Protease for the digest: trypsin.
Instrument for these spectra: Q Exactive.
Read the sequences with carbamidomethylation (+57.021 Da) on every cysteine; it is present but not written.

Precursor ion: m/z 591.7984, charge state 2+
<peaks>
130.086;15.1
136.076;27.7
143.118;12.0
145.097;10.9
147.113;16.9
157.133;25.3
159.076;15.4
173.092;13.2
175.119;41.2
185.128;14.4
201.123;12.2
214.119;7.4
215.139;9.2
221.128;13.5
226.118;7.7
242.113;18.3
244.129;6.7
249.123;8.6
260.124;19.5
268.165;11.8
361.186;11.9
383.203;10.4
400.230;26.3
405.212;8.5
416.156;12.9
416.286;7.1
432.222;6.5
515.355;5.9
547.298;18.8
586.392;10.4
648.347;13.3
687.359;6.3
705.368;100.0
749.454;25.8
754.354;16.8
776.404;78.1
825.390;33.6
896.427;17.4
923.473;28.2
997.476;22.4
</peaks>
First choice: TGTFAGTFPAGR
Confidence in the match: 0.99
Modified residues: none | Theoretical neutral mass: 1181.5829 Da | Mass error: -0.6 ppm | Bond coverage: 8 of 11 | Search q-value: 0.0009 | Residues whose order the peaks leave open: T1-G2, P9-G11
Matched peaks: 175.119 (y1+), 400.230 (y4+), 547.298 (y5+), 648.347 (y6+), 705.368 (y7+), 776.404 (y8+), 923.473 (y9+), 159.076 (b2+), 260.124 (b3+), 383.203 (y4-NH3+), 687.359 (y7-H2O+), 242.113 (b3-H2O+), 221.128 (internal TF-CO), 226.118 (internal PAG), 249.123 (internal TF)